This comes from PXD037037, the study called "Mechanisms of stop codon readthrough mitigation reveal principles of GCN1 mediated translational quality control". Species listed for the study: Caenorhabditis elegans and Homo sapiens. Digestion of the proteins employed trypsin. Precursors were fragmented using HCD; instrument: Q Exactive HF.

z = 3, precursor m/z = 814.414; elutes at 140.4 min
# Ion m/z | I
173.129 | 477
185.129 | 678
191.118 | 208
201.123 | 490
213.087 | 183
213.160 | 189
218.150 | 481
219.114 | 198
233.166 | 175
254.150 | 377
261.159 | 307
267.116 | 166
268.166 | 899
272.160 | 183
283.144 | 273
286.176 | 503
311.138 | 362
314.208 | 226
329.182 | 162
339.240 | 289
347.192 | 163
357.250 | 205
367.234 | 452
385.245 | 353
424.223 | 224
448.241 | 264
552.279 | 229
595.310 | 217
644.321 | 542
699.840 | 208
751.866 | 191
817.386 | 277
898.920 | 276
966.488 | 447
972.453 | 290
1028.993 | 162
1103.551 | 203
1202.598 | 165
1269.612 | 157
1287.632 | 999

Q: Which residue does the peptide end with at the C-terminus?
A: Lysine (K).

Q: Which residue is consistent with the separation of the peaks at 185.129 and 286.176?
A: The gap comes to 101.047. The residue that fits is threonine (T), residue mass 101.048.

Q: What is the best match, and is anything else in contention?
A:
  IATVLFYMSQPSHGGGTVFTEAK (confidence 99%)

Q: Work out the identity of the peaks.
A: 1287.63 = y13 | 268.17 = b3-H2O | 185.13 = b2 | 644.32 = y13++ | 286.18 = b3 | 201.12 = y2-NH3 | 218.15 = y2 | 367.23 = b4-H2O | 966.49 = y10 | 254.15 = int ATV-H2O | 311.14 = int FY | 385.25 = b4 | 261.16 = int LF | 972.45 = y18++ | 817.39 = y16++ | 898.92 = y17++ | 283.14 = int FY-CO | 448.24 = y4 | 552.28 = y11++ | 314.21 = int TVL | 424.22 = int LFY | 595.31 = y5 | 699.84 = y14-NH3++ | 357.25 = a4 | 1103.55 = y11 | 751.87 = y15++ | 213.16 = int VL | 272.16 = int ATV | 233.17 = int LF-CO | 347.19 = y3 | 1028.99 = y19++ | 329.18 = y3-H2O | 1269.61 = y13-H2O